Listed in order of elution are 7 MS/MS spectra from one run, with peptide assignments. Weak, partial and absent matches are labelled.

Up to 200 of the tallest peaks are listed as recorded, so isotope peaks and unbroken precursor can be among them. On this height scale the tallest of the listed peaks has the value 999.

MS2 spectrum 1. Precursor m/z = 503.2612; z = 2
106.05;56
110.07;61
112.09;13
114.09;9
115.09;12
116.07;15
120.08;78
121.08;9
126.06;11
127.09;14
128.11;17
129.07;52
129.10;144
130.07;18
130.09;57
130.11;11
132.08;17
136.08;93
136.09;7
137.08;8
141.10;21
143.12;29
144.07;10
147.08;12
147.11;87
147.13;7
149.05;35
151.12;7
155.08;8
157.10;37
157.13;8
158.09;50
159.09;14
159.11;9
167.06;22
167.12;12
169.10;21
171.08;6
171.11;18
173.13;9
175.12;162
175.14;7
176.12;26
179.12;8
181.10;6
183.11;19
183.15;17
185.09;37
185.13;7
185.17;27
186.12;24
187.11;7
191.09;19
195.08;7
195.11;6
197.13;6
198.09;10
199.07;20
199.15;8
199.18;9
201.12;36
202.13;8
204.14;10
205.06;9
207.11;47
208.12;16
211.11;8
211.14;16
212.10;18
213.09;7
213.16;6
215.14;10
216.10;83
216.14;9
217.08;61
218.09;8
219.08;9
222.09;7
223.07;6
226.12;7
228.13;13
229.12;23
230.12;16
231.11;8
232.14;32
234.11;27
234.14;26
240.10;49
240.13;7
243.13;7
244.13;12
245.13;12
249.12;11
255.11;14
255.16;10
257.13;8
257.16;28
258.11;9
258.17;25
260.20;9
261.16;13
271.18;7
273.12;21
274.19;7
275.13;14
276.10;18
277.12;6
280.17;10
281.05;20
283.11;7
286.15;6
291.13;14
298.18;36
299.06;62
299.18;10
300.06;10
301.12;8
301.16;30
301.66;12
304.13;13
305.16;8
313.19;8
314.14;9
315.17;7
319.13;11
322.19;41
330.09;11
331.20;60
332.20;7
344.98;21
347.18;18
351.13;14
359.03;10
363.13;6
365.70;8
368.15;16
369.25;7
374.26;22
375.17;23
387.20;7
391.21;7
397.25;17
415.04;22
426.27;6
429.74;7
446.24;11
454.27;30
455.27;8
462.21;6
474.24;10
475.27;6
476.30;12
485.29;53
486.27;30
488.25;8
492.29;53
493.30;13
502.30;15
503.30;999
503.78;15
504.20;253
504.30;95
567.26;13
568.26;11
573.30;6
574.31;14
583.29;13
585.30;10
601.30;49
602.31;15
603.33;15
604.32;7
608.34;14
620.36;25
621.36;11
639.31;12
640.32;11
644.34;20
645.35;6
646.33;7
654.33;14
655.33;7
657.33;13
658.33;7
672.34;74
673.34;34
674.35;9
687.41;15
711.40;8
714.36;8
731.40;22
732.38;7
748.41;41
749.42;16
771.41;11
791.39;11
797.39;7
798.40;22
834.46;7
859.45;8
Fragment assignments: 106.05 = y(1), 157.10 = a(2), 185.09 = b(2), 216.10 = y(2)-H2O, 217.08 = y(2)-NH3, 218.09 = y(2)-NH3 isotope, 234.11 = y(2), 280.17 = b(3)-H2O, 298.18 = b(3), 299.18 = b(3) isotope, 315.17 = y(3)-H2O, 369.25 = a(4), 397.25 = b(4), 426.27 = a(5), 454.27 = b(5), 455.27 = b(5) isotope, 583.29 = b(6)-H2O, 601.30 = b(6), 602.31 = b(6) isotope, 608.34 = b(7)-CH4SO, 644.34 = a(7), 645.35 = a(7) isotope, 654.33 = b(7)-H2O, 655.33 = b(7)-H2O isotope, 672.34 = b(7), 673.34 = b(7) isotope, 674.35 = b(7) 2nd isotope, 771.41 = b(8)
Best match: SPIVGM(ox)AVQS selected as M+1
Est. probability: 99%
Other candidates: nothing close
Formula: C42H73N11O15S
Protein's organism: Bombyx mori

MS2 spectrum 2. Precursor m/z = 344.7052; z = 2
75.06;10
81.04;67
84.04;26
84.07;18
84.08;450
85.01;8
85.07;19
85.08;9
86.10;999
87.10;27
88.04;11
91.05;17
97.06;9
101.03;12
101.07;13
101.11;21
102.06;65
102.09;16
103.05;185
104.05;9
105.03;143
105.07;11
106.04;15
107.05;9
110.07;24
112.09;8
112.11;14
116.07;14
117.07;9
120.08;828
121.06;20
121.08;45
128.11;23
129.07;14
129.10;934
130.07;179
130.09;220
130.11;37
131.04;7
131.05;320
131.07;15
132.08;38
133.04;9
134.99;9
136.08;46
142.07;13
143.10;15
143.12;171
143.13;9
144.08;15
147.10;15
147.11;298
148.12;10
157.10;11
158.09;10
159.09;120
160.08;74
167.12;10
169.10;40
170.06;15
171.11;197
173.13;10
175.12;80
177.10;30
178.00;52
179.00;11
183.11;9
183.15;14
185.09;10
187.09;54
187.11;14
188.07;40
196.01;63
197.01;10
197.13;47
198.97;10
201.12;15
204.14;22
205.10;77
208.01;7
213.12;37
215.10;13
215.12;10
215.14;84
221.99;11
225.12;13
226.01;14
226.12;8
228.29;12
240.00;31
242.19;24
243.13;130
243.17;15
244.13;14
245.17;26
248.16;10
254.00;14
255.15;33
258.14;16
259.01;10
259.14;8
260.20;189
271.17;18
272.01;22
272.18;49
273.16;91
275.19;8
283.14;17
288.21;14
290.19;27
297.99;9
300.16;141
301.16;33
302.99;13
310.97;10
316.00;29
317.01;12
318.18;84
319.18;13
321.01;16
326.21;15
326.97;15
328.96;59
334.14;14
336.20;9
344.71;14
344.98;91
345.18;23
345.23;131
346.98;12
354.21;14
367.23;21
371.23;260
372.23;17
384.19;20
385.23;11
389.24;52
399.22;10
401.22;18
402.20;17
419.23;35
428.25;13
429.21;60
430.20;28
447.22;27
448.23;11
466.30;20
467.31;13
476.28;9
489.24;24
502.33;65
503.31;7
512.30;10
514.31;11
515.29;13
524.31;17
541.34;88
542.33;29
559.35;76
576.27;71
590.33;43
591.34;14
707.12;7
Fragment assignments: nothing assigned
Best match: unassigned

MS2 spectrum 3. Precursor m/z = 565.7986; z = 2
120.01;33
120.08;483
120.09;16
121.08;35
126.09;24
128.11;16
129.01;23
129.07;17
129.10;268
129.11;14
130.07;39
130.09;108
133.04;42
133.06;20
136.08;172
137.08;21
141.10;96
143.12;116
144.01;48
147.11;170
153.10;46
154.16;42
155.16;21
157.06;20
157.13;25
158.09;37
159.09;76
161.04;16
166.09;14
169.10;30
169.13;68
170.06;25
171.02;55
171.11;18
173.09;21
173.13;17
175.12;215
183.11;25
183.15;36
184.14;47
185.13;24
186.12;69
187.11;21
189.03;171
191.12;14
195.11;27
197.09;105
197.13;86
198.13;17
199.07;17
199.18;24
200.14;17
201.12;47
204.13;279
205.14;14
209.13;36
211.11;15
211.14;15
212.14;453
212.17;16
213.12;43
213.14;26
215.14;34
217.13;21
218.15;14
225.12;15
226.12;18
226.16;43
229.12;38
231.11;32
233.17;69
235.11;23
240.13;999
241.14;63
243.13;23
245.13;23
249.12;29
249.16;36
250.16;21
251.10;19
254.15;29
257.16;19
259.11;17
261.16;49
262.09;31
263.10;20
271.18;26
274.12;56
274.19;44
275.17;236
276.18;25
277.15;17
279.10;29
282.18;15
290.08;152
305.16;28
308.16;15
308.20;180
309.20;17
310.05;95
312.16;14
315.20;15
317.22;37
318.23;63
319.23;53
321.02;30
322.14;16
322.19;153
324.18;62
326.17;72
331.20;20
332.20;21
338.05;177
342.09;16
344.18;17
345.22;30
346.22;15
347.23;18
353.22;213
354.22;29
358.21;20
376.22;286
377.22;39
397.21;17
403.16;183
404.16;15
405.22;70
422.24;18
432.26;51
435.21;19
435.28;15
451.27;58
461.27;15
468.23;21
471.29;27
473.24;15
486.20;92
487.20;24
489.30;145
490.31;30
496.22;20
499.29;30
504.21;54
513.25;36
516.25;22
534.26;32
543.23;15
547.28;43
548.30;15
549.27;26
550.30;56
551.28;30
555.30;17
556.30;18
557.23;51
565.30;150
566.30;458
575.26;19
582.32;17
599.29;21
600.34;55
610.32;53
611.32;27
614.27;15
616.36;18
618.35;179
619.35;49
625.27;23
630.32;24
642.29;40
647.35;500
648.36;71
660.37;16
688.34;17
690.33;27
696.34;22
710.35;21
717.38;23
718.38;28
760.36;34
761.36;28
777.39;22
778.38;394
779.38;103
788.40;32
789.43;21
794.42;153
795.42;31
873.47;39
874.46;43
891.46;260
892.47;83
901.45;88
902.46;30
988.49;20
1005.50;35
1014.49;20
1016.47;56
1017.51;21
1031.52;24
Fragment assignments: 126.09 = b(1), 129.10 = y(1)-H2O, 130.09 = y(1)-NH3, 133.04 = Imm-C(cam), 147.11 = y(1), 186.12 = y(2)-H2O, 187.11 = y(2)-NH3, 204.13 = y(2), 205.14 = y(2) isotope, 212.14 = a(2), 213.14 = a(2) isotope, 240.13 = b(2), 257.16 = y(3)-H2O, 275.17 = y(3), 276.18 = y(3) isotope, 326.17 = int(ELT-H2O), 344.18 = int(ELT), 353.22 = b(3), 354.22 = b(3) isotope, 358.21 = y(4)-H2O, 376.22 = y(4), 377.22 = y(4) isotope, 403.16 = int(IC(cam)E), 404.16 = int(IC(cam)E) isotope, 471.29 = y(5)-H2O, 489.30 = y(5), 490.31 = y(5) isotope, 496.22 = b(4)-NH3, 504.21 = int(C(cam)ELT), 513.25 = b(4), 516.25 = int(IC(cam)EL), 600.34 = y(6)-H2O, 618.35 = y(6), 619.35 = y(6) isotope, 642.29 = b(5), 760.36 = y(7)-H2O, 761.36 = y(7)-NH3, 778.38 = y(7), 779.38 = y(7) isotope, 891.46 = y(8), 892.47 = y(8) isotope, 1005.50 = y(9)
Best match: (+26)-VNIC(cam)ELTAGK
Est. probability: 90%
Other candidates: nothing close
Protein's organism: Bombyx mori

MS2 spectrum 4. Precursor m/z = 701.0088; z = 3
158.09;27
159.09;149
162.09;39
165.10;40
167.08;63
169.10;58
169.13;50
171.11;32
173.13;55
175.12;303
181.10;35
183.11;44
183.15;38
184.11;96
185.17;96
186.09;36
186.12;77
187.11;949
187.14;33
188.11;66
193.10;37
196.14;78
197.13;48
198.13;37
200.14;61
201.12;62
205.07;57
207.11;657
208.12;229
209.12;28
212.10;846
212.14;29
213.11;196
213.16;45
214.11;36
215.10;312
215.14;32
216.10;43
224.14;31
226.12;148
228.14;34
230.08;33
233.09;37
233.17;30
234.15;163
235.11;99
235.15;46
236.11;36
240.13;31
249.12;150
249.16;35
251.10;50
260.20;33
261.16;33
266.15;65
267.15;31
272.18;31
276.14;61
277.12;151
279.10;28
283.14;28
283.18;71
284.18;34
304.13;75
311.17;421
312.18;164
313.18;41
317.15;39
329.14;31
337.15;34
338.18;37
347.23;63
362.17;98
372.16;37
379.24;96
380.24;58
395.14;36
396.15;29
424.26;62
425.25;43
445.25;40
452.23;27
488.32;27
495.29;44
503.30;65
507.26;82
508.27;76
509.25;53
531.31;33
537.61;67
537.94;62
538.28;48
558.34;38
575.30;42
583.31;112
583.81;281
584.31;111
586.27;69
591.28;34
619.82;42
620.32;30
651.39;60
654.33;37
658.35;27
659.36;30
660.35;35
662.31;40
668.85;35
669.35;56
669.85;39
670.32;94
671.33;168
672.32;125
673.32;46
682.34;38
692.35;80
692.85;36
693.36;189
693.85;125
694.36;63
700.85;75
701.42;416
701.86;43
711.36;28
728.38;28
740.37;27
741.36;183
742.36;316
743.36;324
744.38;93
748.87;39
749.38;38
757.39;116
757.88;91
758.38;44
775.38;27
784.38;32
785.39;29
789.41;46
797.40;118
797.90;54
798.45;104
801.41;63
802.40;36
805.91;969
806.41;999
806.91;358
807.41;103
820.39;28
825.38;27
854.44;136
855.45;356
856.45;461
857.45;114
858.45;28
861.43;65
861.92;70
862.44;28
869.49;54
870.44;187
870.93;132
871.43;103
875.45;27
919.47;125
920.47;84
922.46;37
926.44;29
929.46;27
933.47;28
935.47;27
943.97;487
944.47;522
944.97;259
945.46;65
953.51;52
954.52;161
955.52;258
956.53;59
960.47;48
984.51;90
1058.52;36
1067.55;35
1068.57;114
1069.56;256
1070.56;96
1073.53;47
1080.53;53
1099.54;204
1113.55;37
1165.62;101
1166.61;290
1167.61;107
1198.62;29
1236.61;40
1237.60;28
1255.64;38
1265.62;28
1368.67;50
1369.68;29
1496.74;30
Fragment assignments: 158.09 = y(1)-NH3, 159.09 = Imm-W, 175.12 = y(1), 186.12 = y(3)-H2O++, 187.11 = a(2), 188.11 = a(2) isotope, 215.10 = b(2), 216.10 = b(2) isotope, 362.17 = b(3), 503.30 = y(4), 619.82 = y(9)++, 620.32 = y(9)++ isotope, 692.35 = int(PQFYR), 693.36 = y(10)++, 693.85 = y(10)++ isotope, 748.87 = y(11)-NH3++, 749.38 = y(11)-NH3++ isotope, 757.39 = y(11)++, 789.41 = int(PQFYRP), 797.40 = y(12)-NH3++, 797.90 = y(12)-NH3++ isotope, 805.91 = y(12)++, 806.41 = y(12)++ isotope, 806.91 = y(12)++ 2nd isotope, 807.41 = y(12)++ 3rd isotope, 861.43 = y(13)-H2O++, 861.92 = y(13)-NH3++, 870.44 = y(13)++, 870.93 = y(13)++ isotope, 871.43 = y(13)++ 2nd isotope, 919.47 = y(7), 920.47 = y(7) isotope, 943.97 = y(14)++, 944.47 = y(14)++ isotope, 944.97 = y(14)++ 2nd isotope, 1368.67 = y(10)-NH3, 1369.68 = y(10)-NH3 isotope, 1496.74 = y(11)-NH3
Best match: DVFEPQFYRPW(kyn)ENTLR
Est. probability: 85%
Other candidates: nothing close
Formula: C97H137N25O28
Protein's organism: Bombyx mori

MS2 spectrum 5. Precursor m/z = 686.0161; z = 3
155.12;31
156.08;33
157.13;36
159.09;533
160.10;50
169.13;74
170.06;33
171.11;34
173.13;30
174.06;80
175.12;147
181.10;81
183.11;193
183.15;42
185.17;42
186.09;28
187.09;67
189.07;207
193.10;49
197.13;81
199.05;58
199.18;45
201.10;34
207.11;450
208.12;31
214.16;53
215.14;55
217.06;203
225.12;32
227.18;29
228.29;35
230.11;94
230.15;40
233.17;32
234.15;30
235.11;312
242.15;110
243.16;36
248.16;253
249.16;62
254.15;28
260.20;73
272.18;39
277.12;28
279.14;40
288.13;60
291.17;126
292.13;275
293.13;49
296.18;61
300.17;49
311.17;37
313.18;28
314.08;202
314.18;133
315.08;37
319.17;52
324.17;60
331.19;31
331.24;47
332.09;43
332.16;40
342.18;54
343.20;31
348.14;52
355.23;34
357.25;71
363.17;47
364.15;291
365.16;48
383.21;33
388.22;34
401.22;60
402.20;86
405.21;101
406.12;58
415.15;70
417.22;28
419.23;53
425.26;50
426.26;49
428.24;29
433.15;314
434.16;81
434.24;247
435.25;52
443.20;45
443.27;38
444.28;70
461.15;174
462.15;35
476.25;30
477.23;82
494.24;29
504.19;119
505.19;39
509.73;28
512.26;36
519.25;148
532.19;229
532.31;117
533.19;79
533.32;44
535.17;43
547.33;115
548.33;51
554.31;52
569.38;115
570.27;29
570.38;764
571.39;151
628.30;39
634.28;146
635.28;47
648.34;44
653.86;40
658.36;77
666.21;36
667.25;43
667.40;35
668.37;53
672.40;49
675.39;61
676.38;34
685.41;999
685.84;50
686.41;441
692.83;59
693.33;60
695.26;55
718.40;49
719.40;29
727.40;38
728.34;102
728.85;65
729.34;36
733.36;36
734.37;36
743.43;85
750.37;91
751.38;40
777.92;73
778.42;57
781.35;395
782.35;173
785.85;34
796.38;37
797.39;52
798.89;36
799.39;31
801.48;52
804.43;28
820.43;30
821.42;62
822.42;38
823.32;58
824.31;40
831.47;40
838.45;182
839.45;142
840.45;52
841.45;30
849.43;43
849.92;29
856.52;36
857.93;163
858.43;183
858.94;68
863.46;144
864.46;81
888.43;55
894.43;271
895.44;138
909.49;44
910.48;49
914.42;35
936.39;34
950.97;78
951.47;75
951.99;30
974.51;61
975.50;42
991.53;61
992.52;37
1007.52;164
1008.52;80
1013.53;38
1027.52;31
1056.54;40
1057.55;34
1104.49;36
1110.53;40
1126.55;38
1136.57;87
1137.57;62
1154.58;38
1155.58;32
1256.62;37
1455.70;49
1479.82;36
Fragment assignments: 159.09 = Imm-W, 160.10 = Imm-W isotope, 260.20 = y(2), 314.18 = a(2), 324.17 = b(2)-H2O, 331.24 = y(3), 342.18 = b(2), 628.30 = b(9)++, 653.86 = y(11)++, 718.40 = y(12)-H2O++, 727.40 = y(12)++, 777.92 = y(13)++, 778.42 = y(13)++ isotope, 798.89 = b(12)++, 799.39 = b(12)++ isotope, 801.48 = y(7), 849.43 = y(14)-NH3++, 857.93 = y(14)++, 858.43 = y(14)++ isotope, 858.94 = y(14)++ 2nd isotope, 950.97 = y(15)++, 951.47 = y(15)++ isotope
Best match: (ac)-LWC(cam)TFHRPDLVEEAIK
Est. probability: 40%
Other candidates: nothing close

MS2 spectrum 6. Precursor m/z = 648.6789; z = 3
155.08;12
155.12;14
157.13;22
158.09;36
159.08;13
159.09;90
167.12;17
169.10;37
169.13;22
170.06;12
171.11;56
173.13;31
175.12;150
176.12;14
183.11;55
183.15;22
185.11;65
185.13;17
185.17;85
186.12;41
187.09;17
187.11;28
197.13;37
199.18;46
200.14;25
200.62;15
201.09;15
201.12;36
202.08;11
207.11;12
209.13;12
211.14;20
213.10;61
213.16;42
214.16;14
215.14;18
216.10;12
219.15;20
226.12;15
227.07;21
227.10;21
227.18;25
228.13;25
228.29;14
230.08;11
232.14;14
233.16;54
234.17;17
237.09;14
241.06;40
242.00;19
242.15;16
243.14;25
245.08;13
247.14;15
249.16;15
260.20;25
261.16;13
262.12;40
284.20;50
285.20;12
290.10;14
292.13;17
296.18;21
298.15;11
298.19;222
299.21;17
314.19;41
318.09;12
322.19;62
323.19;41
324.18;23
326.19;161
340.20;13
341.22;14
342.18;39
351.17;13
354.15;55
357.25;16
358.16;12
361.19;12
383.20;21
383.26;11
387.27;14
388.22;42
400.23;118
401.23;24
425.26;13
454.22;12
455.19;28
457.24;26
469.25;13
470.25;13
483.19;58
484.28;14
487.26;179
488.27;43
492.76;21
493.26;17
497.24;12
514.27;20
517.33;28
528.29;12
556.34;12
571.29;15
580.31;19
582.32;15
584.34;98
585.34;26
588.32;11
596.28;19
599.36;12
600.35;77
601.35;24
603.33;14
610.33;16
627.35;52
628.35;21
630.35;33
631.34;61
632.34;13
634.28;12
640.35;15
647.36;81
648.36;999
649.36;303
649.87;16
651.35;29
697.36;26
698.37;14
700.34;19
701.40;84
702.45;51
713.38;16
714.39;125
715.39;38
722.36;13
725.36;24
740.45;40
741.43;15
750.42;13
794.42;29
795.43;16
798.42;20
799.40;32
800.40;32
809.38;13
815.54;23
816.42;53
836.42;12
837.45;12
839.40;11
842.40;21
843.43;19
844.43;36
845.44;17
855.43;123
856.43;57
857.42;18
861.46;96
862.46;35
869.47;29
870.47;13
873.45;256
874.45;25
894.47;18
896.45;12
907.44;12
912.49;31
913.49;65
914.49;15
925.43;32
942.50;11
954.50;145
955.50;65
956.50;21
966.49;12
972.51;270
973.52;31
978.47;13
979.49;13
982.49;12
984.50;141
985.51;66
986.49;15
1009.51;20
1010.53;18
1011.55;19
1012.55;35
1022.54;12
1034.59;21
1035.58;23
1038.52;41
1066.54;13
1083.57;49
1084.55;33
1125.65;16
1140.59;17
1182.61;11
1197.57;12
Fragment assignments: 158.09 = y(1)-NH3, 175.12 = y(1), 176.12 = y(1) isotope, 200.62 = y(4)++, 226.12 = int(PAG), 232.14 = y(2), 284.20 = int(GLL), 285.20 = int(GLL) isotope, 358.16 = int(LED), 383.20 = y(4)-NH3, 400.23 = y(4), 401.23 = y(4) isotope, 457.24 = b(4), 487.26 = y(5), 488.27 = y(5) isotope, 492.76 = b(9)++, 493.26 = b(9)++ isotope, 497.24 = b(5)-NH3, 514.27 = b(5), 600.35 = y(6), 601.35 = y(6) isotope, 627.35 = b(6), 628.35 = b(6) isotope, 697.36 = y(7)-NH3, 698.37 = y(7)-NH3 isotope, 714.39 = y(7), 715.39 = y(7) isotope, 844.43 = y(8)-NH3, 845.44 = y(8)-NH3 isotope, 861.46 = y(8), 862.46 = y(8) isotope, 869.47 = b(8), 956.50 = a(9), 966.49 = b(9)-H2O, 972.51 = prec++, 984.50 = b(9), 985.51 = b(9) isotope, 1066.54 = b(10)-NH3, 1083.57 = b(10)
Best match: AAEK(cam)GLLEDVFNLSPAGR
Est. probability: 60%
Other candidates: (cam)-AAEKGLLEDVFNLSPAGR, probability 10%

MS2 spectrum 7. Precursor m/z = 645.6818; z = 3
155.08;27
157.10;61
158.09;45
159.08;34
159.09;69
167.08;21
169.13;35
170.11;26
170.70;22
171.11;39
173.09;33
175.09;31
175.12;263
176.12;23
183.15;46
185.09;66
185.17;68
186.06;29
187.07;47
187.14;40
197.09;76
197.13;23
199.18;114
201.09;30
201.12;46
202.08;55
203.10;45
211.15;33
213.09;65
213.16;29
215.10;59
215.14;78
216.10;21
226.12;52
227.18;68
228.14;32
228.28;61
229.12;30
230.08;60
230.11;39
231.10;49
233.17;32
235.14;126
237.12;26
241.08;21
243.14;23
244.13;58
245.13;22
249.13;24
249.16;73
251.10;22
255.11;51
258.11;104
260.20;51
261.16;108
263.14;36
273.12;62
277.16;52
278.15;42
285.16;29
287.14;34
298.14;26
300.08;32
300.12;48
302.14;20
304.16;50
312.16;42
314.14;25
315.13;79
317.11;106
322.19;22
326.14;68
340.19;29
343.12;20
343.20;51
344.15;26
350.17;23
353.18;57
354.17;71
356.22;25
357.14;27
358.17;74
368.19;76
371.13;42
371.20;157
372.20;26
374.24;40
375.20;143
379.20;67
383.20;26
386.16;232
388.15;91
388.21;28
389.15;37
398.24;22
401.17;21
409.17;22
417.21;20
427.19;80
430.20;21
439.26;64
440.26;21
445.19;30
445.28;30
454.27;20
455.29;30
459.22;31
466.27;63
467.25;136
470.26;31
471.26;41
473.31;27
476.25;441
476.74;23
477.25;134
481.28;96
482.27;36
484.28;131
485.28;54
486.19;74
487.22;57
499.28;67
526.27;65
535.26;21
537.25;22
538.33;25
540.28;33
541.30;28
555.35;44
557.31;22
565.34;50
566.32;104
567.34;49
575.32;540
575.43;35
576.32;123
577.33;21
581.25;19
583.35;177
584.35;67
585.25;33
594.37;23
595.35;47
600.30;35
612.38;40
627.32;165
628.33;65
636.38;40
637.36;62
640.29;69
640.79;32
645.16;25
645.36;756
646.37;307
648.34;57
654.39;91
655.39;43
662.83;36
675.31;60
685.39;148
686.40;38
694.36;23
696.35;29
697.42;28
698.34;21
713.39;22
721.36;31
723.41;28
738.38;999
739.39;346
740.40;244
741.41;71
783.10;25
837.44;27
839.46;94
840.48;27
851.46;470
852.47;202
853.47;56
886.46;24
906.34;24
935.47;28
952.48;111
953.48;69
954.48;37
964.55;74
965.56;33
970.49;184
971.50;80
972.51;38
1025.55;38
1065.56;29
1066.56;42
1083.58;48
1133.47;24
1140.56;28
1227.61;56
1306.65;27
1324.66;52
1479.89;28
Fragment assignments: 155.08 = int(TA-H2O), 158.09 = y(1)-NH3, 159.08 = int(AS), 171.11 = int(VA), 173.09 = int(TA), 175.12 = y(1), 176.12 = y(1) isotope, 185.17 = int(LV-CO), 199.18 = int(LL-CO), 201.09 = int(AE), 201.12 = int(VT), 202.08 = int(SN), 213.16 = int(LV), 215.14 = int(EL-CO), 227.18 = int(LL), 229.12 = int(DL), 230.08 = int(ND), 230.11 = a(2), 235.14 = int(YV-CO), 241.08 = b(2)-NH3, 243.14 = int(EL), 249.16 = int(LY-CO), 255.11 = int(ASN-H2O), 258.11 = b(2), 263.14 = int(YV), 273.12 = int(ASN), 277.16 = int(LY), 287.14 = y(2)-NH3, 304.16 = y(2), 317.11 = int(SND), 343.20 = a(3), 353.18 = b(3)-H2O, 354.17 = b(3)-NH3, 356.22 = int(ELL), 358.17 = y(3)-NH3, 371.20 = b(3), 372.20 = b(3) isotope, 375.20 = y(3), 388.15 = int(ASND), 389.15 = int(ASND) isotope, 430.20 = int(SNDL), 455.29 = int(ELLV), 459.22 = y(4)-NH3, 466.27 = b(4)-H2O, 467.25 = b(4)-NH3, 476.25 = y(4), 477.25 = y(4) isotope, 484.28 = b(4), 485.28 = b(4) isotope, 555.35 = a(5), 557.31 = y(5)-H2O, 565.34 = b(5)-H2O, 566.32 = b(5)-NH3, 575.32 = y(5), 576.32 = y(5) isotope, 577.33 = y(5) 2nd isotope, 583.35 = b(5), 584.35 = b(5) isotope, 636.38 = b(6)-H2O, 637.36 = b(6)-NH3, 654.39 = b(6), 655.39 = b(6) isotope, 721.36 = y(6)-NH3, 723.41 = b(7)-H2O, 738.38 = y(6), 739.39 = y(6) isotope, 837.44 = b(8)-H2O, 851.46 = y(7), 852.47 = y(7) isotope, 853.47 = y(7) 2nd isotope, 952.48 = b(9)-H2O, 953.48 = b(9)-H2O isotope, 954.48 = b(9)-H2O 2nd isotope, 964.55 = y(8), 965.56 = y(8) isotope, 970.49 = b(9), 971.50 = b(9) isotope, 972.51 = b(9) 2nd isotope, 1065.56 = b(10)-H2O, 1066.56 = b(10)-NH3, 1083.58 = b(10)
Best match: QELLVASNDLLYVTAER selected as M+1
Est. probability: 99%
Other candidates: nothing close
Formula: C85H140N22O29

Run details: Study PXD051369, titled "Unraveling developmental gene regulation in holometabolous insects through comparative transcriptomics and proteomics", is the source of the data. Species sampled: Bombyx mori. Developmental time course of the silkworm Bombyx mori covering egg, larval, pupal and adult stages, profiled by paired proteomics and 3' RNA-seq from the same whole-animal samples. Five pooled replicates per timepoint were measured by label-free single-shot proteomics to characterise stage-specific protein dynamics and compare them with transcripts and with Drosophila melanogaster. Digestion was done with trypsin. MS2 spectra: HCD, acquired on Orbitrap Exploris 480.